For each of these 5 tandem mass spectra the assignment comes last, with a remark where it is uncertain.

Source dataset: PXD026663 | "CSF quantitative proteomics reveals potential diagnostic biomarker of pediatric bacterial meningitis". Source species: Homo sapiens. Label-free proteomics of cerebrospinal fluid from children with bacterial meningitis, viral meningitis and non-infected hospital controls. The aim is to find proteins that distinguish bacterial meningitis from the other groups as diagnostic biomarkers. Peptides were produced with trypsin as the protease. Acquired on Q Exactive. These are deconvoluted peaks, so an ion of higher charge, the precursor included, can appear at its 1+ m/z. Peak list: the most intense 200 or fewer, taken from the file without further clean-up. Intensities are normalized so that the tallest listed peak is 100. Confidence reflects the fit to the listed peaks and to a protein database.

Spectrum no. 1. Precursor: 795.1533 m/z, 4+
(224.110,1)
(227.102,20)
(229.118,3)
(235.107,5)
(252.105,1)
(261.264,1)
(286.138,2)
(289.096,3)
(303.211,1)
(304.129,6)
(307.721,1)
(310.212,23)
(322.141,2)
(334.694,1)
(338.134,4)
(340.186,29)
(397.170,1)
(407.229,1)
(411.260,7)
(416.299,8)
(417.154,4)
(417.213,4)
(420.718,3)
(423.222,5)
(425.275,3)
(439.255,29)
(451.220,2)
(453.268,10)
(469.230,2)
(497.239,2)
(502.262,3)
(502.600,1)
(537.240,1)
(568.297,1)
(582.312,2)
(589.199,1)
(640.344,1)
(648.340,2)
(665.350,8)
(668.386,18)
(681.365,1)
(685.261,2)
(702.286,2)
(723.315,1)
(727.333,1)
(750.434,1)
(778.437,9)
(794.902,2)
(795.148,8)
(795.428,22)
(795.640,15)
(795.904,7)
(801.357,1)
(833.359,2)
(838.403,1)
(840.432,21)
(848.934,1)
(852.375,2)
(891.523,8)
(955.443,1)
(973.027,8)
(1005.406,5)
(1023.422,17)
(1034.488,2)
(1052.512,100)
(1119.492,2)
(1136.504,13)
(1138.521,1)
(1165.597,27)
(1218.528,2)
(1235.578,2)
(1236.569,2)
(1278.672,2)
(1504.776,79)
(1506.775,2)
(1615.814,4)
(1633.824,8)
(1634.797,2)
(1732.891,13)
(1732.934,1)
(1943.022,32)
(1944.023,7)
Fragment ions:
303.21,y(2)
416.30,y(3)
668.39,y(5)
334.69,y(5)++
840.43,y(7)
420.72,y(7)++
955.44,y(8)
1052.51,y(9)
1165.60,y(10)
1278.67,y(11)
1504.78,y(13)
502.26,y(13)+++
1633.82,y(14)
1732.89,y(15)
1943.02,y(17)
648.34,y(17)+++
681.37,y(18)+++
235.11,b(2)
322.14,b(3)
723.32,b(6)
1023.42,b(9)
1136.50,b(10)
1235.58,b(11)
469.23,y(8)-H2O++
1034.49,y(9)-H2O
1615.81,y(14)-H2O
304.13,b(3)-H2O
417.21,b(4)-H2O
833.36,b(7)-H2O
1005.41,b(9)-H2O
1119.49,b(10)-NH3
1218.53,b(11)-NH3
795.15,precursor++++
227.10,internal EP
229.12,internal VE
286.14,internal N(+0.98)GI
289.10,internal C(+57.02)Q
310.21,internal IVP
340.19,internal PEI
417.15,internal C(+57.02)QQ
439.26,internal PIVE
453.27,internal PEIL
665.35,internal PIVEPE
502.60,y(13)+++ M+1
1944.02,y(17) M+1
Hits:
1) YASIC(+57.02)QQN(+0.98)GIVPIVEPEILPDGDHDLKR, probable
Cleavages seen: 17 of 27; Order not shown by the fragments: Y1-A2, I4-Q6, Q7-G9, P12-I13, P16-E17, G22-D23, H24-D25, K27-R28

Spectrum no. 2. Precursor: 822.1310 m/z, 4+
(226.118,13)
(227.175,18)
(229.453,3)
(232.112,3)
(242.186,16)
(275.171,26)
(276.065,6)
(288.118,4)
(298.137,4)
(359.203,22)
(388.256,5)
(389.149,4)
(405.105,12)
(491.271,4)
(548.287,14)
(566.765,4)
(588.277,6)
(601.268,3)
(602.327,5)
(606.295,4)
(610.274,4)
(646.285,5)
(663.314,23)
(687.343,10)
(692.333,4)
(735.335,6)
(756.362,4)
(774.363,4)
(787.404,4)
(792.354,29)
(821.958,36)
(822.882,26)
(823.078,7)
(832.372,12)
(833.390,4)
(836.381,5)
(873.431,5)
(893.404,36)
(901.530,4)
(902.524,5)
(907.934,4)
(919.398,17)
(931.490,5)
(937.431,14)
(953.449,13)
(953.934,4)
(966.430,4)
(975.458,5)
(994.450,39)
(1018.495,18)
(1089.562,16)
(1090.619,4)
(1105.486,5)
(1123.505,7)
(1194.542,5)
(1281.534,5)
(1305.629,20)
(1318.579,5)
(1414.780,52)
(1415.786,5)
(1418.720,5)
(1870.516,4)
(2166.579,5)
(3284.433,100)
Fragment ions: no assignments
Hits: no confident match

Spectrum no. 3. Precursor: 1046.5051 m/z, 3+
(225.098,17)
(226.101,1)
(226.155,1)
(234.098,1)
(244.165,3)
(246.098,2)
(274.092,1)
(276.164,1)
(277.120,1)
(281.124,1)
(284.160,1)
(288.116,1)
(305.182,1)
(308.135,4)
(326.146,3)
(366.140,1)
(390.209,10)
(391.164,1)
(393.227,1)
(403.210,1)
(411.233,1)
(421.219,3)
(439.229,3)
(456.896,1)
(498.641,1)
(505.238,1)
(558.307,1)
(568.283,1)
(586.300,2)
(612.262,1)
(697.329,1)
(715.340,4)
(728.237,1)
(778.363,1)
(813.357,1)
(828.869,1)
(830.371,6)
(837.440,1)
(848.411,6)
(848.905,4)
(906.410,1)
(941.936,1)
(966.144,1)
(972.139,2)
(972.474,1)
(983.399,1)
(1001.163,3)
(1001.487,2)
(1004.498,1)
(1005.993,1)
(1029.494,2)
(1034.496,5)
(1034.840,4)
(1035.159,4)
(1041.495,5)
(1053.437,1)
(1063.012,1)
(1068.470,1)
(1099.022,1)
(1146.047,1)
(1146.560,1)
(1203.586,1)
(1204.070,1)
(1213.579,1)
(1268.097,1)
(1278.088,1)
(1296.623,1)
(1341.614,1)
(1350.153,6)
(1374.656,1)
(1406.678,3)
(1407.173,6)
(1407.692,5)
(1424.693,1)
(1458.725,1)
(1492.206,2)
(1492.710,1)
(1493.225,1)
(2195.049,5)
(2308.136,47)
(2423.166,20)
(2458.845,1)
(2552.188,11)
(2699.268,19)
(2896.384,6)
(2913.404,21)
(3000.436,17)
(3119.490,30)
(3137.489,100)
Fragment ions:
276.16,y(2)
390.21,y(3)
505.24,y(4)
1296.62,y(10)
1424.69,y(11)
848.41,y(13)++
2195.05,y(18)
2308.14,y(19)
2423.17,y(20)
2552.19,y(21)
2699.27,y(22)
1350.15,y(22)++
1406.68,y(23)++
2913.40,y(24)
3000.44,y(25)
225.10,b(2)
326.15,b(3)
439.23,b(4)
586.30,b(5)
715.34,b(6)
830.37,b(7)
1374.66,b(23)++
1146.05,y(19)-NH3++
1268.10,y(21)-NH3++
1341.61,y(22)-NH3++
2896.38,y(24)-NH3
1492.21,y(25)-NH3++
308.14,b(3)-H2O
421.22,b(4)-H2O
568.28,b(5)-H2O
697.33,b(6)-H2O
411.23,a(4)
558.31,a(5)
3137.49,precursor
277.12,internal FE
226.10,b(2) M+1
848.91,y(13)++ M+1
1407.17,y(23)++ M+1
1492.71,y(25)-NH3++ M+1
1493.23,y(25)-NH3++ M+2
Hits:
1) HSTIFEN(+0.98)LANKADRDQYELLC(+57.02)LDNTR, uncertain

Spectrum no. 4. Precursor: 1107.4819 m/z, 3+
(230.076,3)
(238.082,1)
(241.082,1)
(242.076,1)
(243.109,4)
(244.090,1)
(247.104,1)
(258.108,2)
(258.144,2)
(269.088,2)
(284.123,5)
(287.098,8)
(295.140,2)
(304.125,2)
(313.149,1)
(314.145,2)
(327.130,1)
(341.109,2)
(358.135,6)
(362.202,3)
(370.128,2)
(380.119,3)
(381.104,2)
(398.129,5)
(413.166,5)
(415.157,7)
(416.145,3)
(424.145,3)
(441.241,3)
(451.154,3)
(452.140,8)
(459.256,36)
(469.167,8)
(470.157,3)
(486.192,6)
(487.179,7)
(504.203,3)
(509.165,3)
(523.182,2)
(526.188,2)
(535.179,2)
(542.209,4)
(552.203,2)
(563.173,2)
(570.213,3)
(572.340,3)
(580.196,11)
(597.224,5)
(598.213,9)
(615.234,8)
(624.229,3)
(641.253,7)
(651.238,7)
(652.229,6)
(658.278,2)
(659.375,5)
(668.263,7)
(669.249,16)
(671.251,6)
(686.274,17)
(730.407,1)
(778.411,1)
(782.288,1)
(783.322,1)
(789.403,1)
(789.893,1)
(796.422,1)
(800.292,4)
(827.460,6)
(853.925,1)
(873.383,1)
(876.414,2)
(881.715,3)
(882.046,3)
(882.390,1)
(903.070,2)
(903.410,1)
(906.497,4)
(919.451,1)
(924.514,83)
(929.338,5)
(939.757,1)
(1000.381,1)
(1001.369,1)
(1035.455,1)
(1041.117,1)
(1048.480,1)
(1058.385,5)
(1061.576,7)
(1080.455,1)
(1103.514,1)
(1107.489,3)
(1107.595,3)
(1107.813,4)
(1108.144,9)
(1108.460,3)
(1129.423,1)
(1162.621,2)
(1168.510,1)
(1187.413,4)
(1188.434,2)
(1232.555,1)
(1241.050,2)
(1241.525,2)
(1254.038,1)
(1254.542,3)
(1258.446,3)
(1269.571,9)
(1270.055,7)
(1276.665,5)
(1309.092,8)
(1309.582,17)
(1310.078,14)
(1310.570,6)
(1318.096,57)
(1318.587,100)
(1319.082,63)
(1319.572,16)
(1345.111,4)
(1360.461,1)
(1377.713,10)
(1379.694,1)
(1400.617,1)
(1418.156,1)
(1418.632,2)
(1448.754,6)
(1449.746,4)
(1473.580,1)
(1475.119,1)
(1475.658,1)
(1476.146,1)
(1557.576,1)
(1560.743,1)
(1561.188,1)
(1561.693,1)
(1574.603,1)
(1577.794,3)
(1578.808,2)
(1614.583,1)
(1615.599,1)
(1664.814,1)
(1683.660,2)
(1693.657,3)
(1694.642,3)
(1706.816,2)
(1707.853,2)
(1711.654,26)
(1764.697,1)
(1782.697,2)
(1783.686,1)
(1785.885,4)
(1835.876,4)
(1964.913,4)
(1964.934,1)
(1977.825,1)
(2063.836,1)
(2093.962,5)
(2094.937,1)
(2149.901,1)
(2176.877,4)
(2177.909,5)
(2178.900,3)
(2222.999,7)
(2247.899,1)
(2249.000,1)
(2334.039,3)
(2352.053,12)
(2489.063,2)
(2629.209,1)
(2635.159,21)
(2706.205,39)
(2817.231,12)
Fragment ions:
362.20,y(3)
459.26,y(4)
572.34,y(5)
659.38,y(6)
730.41,y(7)
827.46,y(8)
924.51,y(9)
1061.58,y(10)
1162.62,y(11)
1276.67,y(12)
1377.71,y(13)
1448.75,y(14)
1577.79,y(15)
789.40,y(15)++
1706.82,y(16)
853.93,y(16)++
1835.88,y(17)
1964.91,y(18)
2093.96,y(19)
2223.00,y(20)
2352.05,y(21)
1241.05,y(22)++
1269.57,y(23)++
2635.16,y(24)
1318.10,y(24)++
2706.21,y(25)
258.11,b(3)
487.18,b(5)
615.23,b(6)
686.27,b(7)
783.32,b(8)
1614.58,b(15)
258.14,y(2)-NH3
441.24,y(4)-H2O
906.50,y(9)-H2O
2334.04,y(21)-H2O
1309.09,y(24)-H2O++
1309.58,y(24)-NH3++
2817.23,y(26)-NH3
469.17,b(5)-H2O
470.16,b(5)-NH3
597.22,b(6)-H2O
598.21,b(6)-NH3
668.26,b(7)-H2O
669.25,b(7)-NH3
658.28,a(7)
1107.49,precursor+++
230.08,internal NN(+0.98)
284.12,internal PGE
287.10,internal GNN(+0.98)
295.14,internal PSQ-H2O
313.15,internal PSQ
358.14,internal NN(+0.98)Q
413.17,internal PGEE
415.16,internal GNN(+0.98)Q
542.21,internal PGEEE
671.25,internal PGEEEE
1310.08,y(24)-NH3++ M+1
1310.57,y(24)-NH3++ M+2
1318.59,y(24)++ M+1
1319.08,y(24)++ M+2
1449.75,y(14) M+1
1578.81,y(15) M+1
1615.60,b(15) M+1
Hits:
1) AEGNN(+0.98)QAPGEEEEEEEEATNTHPPASLPSQK, uncertain
2) AEGN(+0.98)NQAPGEEEEEEEEATNTHPPASLPSQK, outside chance
The fragments leave the site open.

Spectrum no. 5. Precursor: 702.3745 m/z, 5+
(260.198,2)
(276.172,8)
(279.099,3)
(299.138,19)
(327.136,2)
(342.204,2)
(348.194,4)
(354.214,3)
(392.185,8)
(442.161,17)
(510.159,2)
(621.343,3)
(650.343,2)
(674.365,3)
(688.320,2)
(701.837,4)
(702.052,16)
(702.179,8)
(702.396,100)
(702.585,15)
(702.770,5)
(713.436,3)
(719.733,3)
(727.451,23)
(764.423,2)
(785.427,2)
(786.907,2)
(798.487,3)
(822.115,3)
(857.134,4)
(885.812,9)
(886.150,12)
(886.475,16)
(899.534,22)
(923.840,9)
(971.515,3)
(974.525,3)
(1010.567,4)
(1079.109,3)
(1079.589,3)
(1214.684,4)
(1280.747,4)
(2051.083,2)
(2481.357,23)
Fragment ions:
260.20,y(2)
727.45,y(6)
798.49,y(7)
899.53,y(8)
1214.68,y(11)
2481.36,y(22)
885.81,y(24)+++
348.19,b(3)
702.18,precursor^5
279.10,internal YD
299.14,internal YY-CO
327.14,internal YY
342.20,internal DLI
354.21,internal PQK
392.19,internal YDL
442.16,internal YYD
886.15,y(24)+++ M+1
Hits:
1) ALYYDLISSPDIHGTYKELLDTVTAPQKNLK at M+1, probable
Cleavages seen: 8 of 30; Order not shown by the fragments: A1-Y3, Y4-I7, P10-L20, D21-V23, P26-N29, L30-K31